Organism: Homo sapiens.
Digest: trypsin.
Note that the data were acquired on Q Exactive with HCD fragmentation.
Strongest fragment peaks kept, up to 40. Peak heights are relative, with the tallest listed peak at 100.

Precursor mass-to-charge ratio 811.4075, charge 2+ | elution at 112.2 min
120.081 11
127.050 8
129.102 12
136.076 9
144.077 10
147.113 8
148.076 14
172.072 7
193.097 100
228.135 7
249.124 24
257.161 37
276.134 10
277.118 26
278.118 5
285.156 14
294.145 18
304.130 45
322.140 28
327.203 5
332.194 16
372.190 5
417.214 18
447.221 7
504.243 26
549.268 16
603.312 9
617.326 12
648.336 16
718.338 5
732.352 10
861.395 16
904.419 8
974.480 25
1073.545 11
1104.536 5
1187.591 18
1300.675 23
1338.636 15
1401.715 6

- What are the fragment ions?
  147.113 [y1], 332.194 [y3], 447.221 [y4], 504.243 [y5], 617.326 [y6], 732.352 [y7], 861.395 [y8], 974.480 [y9], 1073.545 [y10], 1187.591 [y11], 1300.675 [y12], 1401.715 [y13], 322.140 [b2], 549.268 [b4], 648.336 [b5], 129.102 [y1-H2O], 257.161 [y2-H2O], 304.130 [b2-H2O], 417.214 [b3-H2O], 193.097 [a1], 294.145 [a2], 228.135 [int. LN], 327.203 [int. LNV], 136.076 [Imm-Y]

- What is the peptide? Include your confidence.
  1) [+57.0215]-YTLNVLEDLGDGQK, probability 85%
2) another sequence or form, probability 15%